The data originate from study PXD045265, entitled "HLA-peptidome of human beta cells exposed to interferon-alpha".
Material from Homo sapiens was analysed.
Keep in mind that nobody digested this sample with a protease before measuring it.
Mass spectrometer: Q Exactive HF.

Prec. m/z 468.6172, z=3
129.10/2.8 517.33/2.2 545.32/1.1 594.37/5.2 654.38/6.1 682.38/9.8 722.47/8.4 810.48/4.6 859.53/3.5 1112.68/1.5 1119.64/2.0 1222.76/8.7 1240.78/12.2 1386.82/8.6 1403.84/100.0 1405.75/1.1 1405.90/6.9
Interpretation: RKPYHKKRKY, firm
Calculated mass: 1402.8310 Da | Mass error: -0.9 ppm | Protein match: Small ribosomal subunit protein eS8 (RPS8, P62241) | Residues: 18-27
Labelled peaks: 1403.84 p, 682.38 b5, 1222.76 b9, 722.47 y5, 654.38 a5, 594.37 y4, 810.48 b6, 859.53 y6, 517.33 a4, 1119.64 y8, 545.32 b4